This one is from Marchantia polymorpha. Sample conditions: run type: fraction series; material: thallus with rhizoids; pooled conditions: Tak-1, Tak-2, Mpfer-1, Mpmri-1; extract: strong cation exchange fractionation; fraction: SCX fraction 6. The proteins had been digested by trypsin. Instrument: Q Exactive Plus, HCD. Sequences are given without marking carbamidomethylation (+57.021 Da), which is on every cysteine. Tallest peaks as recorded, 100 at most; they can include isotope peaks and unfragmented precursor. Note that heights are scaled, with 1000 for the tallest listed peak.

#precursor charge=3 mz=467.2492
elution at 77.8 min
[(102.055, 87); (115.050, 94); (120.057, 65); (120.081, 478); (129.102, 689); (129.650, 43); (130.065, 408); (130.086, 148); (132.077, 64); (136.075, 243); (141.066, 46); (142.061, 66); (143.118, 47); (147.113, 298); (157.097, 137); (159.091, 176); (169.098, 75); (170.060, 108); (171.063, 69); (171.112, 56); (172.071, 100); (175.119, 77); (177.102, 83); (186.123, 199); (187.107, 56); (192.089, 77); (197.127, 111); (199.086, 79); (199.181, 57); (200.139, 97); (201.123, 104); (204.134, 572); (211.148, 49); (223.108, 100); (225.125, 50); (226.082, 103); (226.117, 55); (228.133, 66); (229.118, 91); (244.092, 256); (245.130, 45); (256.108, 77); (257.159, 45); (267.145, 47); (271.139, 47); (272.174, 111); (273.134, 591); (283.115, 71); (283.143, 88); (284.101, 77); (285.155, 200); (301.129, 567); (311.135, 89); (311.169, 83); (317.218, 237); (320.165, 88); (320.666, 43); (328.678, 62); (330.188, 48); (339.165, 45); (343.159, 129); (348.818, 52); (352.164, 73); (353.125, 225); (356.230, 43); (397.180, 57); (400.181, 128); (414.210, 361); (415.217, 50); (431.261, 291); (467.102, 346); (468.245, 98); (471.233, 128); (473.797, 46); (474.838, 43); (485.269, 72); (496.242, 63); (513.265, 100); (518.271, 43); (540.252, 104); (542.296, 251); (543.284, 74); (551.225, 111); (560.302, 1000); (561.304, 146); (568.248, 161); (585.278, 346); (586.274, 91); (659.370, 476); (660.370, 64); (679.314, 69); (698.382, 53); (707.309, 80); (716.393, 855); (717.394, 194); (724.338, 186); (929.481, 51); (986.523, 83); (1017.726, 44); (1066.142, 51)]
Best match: NWIGNVGVENIGK, 0.99
Chemical formula: C62H98N18O19
Calculated monoisotopic mass: 1398.7256 Da
Error: +0.1 ppm
Bonds covered: 11 of 12
Explained peaks: 102.055 imm. E, 129.102 y1-18, 130.086 y1-17, 143.118 IG-28 internal, 147.113 y1, 157.097 VG internal, 159.091 imm. W, 171.112 IG internal, 172.071 GN internal, 186.123 y2-18, 187.107 y2-17, 200.139 NI-28 internal, 201.123 VE-28 internal, 204.134 y2, 226.082 EN-18 internal, 228.133 NI internal, 229.118 VE internal, 244.092 EN internal, 271.139 GNV internal, 273.134 a2, 283.115 b2-18, 284.101 b2-17, 285.155 IGN internal, 301.129 b2, 317.218 y3, 330.188 y6(2+), 343.159 VEN internal, 400.181 GVEN internal, 414.210 b3, 415.217 b3 iso1, 431.261 y4, 471.233 b4, 542.296 y5-18, 560.302 y5, 561.304 y5 iso1, 568.248 b5-17, 585.278 b5, 659.370 y6, 660.370 y6 iso1, 698.382 y7-18, 716.393 y7, 717.394 y7 iso1, 724.338 b7-17, 986.523 y10